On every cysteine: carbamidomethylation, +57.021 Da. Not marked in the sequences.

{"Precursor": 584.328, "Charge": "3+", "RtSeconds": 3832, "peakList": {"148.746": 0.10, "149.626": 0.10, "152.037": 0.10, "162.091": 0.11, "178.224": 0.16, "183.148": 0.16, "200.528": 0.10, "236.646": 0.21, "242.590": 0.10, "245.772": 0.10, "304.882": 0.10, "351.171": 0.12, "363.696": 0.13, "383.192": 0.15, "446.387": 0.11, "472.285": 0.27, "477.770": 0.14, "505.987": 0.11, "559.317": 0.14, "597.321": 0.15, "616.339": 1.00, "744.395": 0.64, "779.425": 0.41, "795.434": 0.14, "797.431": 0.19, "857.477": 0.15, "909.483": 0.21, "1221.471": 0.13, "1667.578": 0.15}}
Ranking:
1) TPLGDILSPLQGSPLSR	0.90
Modifications: none
Explained intensity: 63%
Bonds covered: 7 of 16
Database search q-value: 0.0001
Protein match: Alpha/beta hydrolase fold (MSMEG_2777, A0QW20)
Precursor neutral mass: 1749.962 Da
Peak identities:
y(6)	616.34
y(7)	744.40
b(8)-H2O	779.43
y(4)	472.29
y(4)^2	236.65
b(8)	797.43
b(6)	597.32
y(8)	857.48
int(PLGD)	383.19
y(5)	559.32
y(9)^2	477.77
y(7)-H2O^2	363.70

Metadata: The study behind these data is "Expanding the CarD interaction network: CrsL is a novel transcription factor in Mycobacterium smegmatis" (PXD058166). The biological material was derived from Mycolicibacterium smegmatis. Experimental condition: material: cells; genotype: ApeB-FLAG; treatment: anhydrotetracycline induction; dose: 10 ng/mL anhydrotetracycline; time: stationary phase (24 h); medium: Middlebrook 7H9 with 0.2% glycerol and 0.05% Tween 80; extract: anti-FLAG immunoprecipitation eluate. Digestion was done with trypsin. Run on Orbitrap Fusion Lumos, fragmented with HCD.